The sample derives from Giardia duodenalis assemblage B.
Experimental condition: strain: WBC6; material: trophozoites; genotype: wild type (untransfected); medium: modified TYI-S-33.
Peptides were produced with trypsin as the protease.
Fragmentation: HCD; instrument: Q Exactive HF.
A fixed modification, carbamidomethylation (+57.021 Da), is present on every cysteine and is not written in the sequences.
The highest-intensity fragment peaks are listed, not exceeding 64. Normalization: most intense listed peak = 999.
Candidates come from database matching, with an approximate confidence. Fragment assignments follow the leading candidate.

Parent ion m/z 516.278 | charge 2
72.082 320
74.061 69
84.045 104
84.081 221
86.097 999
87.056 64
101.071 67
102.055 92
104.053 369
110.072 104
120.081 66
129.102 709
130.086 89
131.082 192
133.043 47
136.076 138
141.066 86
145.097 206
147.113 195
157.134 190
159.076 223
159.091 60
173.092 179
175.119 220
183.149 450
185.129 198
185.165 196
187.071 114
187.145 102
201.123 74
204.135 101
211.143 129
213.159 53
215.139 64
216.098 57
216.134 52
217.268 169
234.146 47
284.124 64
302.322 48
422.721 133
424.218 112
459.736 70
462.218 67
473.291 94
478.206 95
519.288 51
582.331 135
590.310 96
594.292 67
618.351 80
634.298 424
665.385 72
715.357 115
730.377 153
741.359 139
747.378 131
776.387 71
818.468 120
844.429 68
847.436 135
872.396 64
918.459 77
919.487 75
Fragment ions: 147.113 is y1 +K | 204.135 is y2 +G | 462.218 is y4 +EE | 590.310 is y5 +K | 776.387 is y6 +W | 847.436 is y7 +A | 424.218 is y7++ | 918.459 is y8 +A | 459.736 is y8++ | 185.129 is b2 +IA | 129.102 is y1-H2O | 130.086 is y1-NH3 | 157.134 is a2 | 84.045 is imm E-H2O | 84.081 is imm K-NH3 | 86.097 is imm L/I | 102.055 is imm E | 159.091 is imm W
Possible identities:
1. IAAWKEEGK [99%]
Elemental formula: C47H74N12O14; Theoretical neutral mass: 1030.5447 Da; Share of listed intensity explained: 37%; Bond coverage: 7 of 8; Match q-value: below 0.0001; From protein: RuvB-like helicase (QR46_1367, A0A132NX41); Residues: 304-312; Precursor neutral mass: 1030.541 Da
Probably co-isolated: GEPIGVCNGK, 2+, precursor 515.76. Ions: 187.071 is b2 | 284.124 is b3 | 478.206 is y4 | 634.298 is y6 | 747.378 is y7 | 844.429 is y8